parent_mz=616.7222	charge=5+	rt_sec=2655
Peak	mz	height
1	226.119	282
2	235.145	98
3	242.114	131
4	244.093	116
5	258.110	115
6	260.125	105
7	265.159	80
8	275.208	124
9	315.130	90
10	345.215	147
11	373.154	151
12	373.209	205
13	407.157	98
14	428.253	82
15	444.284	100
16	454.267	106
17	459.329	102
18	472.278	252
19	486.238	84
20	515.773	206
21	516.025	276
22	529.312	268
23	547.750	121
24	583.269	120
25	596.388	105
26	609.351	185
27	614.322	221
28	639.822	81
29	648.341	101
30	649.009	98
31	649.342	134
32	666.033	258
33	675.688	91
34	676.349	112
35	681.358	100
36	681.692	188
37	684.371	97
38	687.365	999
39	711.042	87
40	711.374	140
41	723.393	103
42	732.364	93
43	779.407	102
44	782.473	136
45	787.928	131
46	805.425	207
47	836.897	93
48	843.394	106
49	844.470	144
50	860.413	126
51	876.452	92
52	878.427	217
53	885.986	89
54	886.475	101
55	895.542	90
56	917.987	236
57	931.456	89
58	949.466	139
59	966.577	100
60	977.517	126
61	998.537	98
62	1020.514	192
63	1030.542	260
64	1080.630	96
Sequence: TTGIVYGGEAAPQM[Oxidation]IELDHNALWHALKK (prob. 0.99)
Modifications: oxidation on M14 | Calculated mass: 3078.5597 Da | Backbone bonds with an ion: 16 of 27 | Source protein: Large ribosomal subunit protein bL25 (rplY, A0AB74CY01) | Neutral mass: 3078.575 Da
Peak annotations: {"int. PQ": 226.119, "b3-H2O": 242.114, "int. GGE": 244.093, "int. GEA": 258.110, "b3": 260.125, "y2": 275.208, "int. GGEA": 315.130, "a4": 345.215, "int. PQM[Oxidation]": 373.154, "b4": 373.209, "int. YGGE": 407.157, "a5": 444.284, "b5-H2O": 454.267, "y4": 459.329, "b5": 472.278, "int. PQM[Oxidation]I": 486.238, "y5": 596.388, "y10^2": 609.351, "y17^3": 687.365, "y18^3": 711.042, "y18^3 M+1": 711.374, "y13-NH3^2": 779.407, "y6": 782.473, "y13^2": 787.928, "y14^2": 844.470, "b9-H2O": 860.413, "b9": 878.427, "y15-CH4SO^2": 885.986, "y7": 895.542, "y15^2": 917.987, "b10-H2O": 931.456, "b10": 949.466, "y17-CH4SO^2": 998.537, "y17^2": 1030.542, "y9": 1080.630}

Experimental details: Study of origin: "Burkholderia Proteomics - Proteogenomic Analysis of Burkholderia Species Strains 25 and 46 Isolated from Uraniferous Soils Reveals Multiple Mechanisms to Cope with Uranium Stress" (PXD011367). Sample origin: Burkholderia sp. H5.7(2011). Experimental condition: strain: SRS-46; genome: SAMN08567954; material: cells; treatment: uranyl nitrate; dose: 1000 µM uranium; time: 1 day; medium: 4 M medium with 0.04% yeast extract. Digestion enzyme: trypsin. Analysis was carried out on Q Exactive.